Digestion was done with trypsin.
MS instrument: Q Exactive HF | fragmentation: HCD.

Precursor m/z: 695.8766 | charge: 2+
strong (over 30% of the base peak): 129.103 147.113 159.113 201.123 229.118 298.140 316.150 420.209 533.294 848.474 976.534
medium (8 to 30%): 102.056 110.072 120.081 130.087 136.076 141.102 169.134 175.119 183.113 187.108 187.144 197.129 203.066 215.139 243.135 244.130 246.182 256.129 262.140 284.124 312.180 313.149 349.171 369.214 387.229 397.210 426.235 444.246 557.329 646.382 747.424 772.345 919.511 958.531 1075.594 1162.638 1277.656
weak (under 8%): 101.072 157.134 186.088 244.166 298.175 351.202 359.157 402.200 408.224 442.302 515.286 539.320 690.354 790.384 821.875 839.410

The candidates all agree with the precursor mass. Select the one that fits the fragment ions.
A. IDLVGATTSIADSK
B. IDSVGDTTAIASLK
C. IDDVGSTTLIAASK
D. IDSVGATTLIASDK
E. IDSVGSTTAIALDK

Candidate D, IDSVGATTLIASDK.

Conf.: 99%
Annotated peaks: 129.103 y1-H2O, 130.087 y1-NH3, 147.113 y1, 159.113 SV-CO internal, 187.108 SV internal, 187.144 TL-CO internal, 197.129 TL-H2O internal, 201.123 a2, 203.066 DS internal, 215.139 TL internal, 229.118 b2, 244.130 y2-H2O, 262.140 y2, 298.140 b3-H2O, 316.150 b3, 349.171 y3, 359.157 DSVG internal, 397.210 b4-H2O, 402.200 y4-H2O, 420.209 y4, 515.286 y5-H2O, 533.294 y5, 646.382 y6, 747.424 y7, 848.474 y8, 919.511 y9, 958.531 y10-H2O, 976.534 y10, 1075.594 y11, 1162.638 y12, 1277.656 y13